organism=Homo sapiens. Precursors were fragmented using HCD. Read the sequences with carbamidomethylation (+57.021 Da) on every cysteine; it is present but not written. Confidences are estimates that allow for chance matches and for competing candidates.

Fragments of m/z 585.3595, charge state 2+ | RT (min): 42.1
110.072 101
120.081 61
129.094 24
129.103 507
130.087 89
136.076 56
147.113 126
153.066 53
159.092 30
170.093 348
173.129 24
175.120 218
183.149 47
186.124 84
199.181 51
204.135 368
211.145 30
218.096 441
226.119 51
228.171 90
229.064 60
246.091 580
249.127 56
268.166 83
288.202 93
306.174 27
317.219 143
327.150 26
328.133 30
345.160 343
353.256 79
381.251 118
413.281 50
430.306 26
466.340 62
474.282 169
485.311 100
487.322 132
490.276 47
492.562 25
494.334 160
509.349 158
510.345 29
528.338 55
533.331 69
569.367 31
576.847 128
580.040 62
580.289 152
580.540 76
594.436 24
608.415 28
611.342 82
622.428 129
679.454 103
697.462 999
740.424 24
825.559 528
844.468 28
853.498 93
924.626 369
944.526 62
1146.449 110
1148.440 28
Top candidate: NMVKPLGLLGK
Confidence: confident
Close rivals: none
Modified residues: none
Elemental formula: C53H96N14O13S
Error: +3.6 ppm
Bonds covered: 9 of 10
Protein match: Retinoic acid early transcript 1E (RAET1E, Q8TD07)
Location: 69-79
Protein's organism: Homo sapiens
Order not fixed by the main ion series: P5-L6
Fragment annotation: 147.113 (y(1) +K), 204.135 (y(2) +G), 317.219 (y(3) +L), 430.306 (y(4) +L), 487.322 (y(5) +G), 697.462 (y(7) +PL), 825.559 (y(8) +K), 413.281 (y(8)^2), 924.626 (y(9) +V), 528.338 (y(10)^2 +M), 246.091 (b(2) +NM), 345.160 (b(3) +V), 853.498 (b(8)), 129.103 (y(1)-H2O), 130.087 (y(1)-NH3), 186.124 (y(2)-H2O), 229.064 (b(2)-NH3), 327.150 (b(3)-H2O), 328.133 (b(3)-NH3), 218.096 (a(2)), 576.847 (parent-NH3^2), 183.149 (PL-CO internal), 211.145 (PL internal), 228.171 (VK internal), 268.166 (PLG internal), 381.251 (PLGL internal), 494.334 (PLGLL internal)